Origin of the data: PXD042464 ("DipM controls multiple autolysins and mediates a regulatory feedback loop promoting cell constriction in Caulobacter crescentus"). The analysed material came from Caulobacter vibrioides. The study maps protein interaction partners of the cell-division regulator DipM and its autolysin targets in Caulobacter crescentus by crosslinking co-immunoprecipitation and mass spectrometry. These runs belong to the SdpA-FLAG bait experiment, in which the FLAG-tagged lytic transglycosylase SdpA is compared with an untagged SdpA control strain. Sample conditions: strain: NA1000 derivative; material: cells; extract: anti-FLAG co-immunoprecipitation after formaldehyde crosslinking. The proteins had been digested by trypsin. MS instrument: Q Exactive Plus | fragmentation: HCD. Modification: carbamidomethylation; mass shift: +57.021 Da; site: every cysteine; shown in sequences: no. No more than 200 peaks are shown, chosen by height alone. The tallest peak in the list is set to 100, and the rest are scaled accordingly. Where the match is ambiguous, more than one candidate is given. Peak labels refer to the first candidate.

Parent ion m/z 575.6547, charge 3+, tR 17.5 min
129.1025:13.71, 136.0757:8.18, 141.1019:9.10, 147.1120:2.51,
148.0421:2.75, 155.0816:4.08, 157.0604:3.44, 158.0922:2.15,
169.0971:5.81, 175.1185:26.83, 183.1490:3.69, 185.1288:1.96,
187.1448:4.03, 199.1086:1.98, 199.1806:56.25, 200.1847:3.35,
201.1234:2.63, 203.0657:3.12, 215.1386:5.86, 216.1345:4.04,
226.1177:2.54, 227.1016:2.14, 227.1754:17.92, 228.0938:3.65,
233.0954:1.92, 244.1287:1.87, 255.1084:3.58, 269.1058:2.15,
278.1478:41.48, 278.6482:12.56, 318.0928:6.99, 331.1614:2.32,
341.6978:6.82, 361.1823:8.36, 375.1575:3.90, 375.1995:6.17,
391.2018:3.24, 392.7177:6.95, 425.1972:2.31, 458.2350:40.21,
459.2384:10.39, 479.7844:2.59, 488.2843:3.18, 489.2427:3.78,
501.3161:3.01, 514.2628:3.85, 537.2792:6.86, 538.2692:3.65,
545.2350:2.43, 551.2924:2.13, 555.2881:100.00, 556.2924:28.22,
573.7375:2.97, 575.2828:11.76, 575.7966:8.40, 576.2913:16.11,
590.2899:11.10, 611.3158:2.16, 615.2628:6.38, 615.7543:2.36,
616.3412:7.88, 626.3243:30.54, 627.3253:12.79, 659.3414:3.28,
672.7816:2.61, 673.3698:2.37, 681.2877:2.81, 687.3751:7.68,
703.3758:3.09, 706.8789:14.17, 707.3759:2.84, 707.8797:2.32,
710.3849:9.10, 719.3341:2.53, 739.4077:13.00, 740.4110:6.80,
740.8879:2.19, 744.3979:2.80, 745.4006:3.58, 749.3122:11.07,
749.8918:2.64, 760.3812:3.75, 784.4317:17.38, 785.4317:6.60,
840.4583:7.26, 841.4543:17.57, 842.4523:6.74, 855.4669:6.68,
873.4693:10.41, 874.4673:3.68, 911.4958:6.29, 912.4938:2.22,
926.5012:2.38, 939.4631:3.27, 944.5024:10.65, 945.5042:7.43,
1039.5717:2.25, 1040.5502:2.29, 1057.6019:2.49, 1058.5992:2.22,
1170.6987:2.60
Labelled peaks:
- y1, 175.1185
- y3, 361.1823
- y4, 458.2350
- y5, 555.2881
- y5++, 278.1478
- y6, 626.3243
- y7, 739.4077
- y8, 840.4583
- y9, 911.4958
- y14++, 749.8918
- b2, 227.1754
- y1-NH3, 158.0922
- y5-H2O, 537.2792
- y14-H2O++, 740.8879
- a2, 199.1806
- int AP-CO, 141.1019
- int PG, 155.0816
- int AP, 169.0971
- int LA, 185.1288
- int TL-CO, 187.1448
- int LS, 201.1234
- int TL, 215.1386
- int SK, 216.1345
- int KD, 244.1287
- int SKD, 331.1614
- a2 13C, 200.1847
- y5++ 13C, 278.6482
- y4 13C, 459.2384
- y5 13C, 556.2924
- y6 13C, 627.3253
- y7 13C, 740.4110
- y9 13C, 912.4938
Proposed peptides:
* ILSKDKEATLAPPGER, probability 0.99
Modifications: none
Formula: C75H129N21O25
Calculated monoisotopic mass: 1723.9468 Da
Precursor mass error: -2.7 ppm
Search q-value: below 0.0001
Species: Caulobacter vibrioides
Observed mass: 1723.942 Da
Stretches of unproven order: S3-E7, G14-E15
Looks chimeric with: HMTGHGQPENGTNVGPAQIAER [z=4] - b2 269.1058, y3 375.1995, y4 488.2843, y5 616.3412, y6 687.3751, b7 749.3122, y7 784.4317, y8 841.4543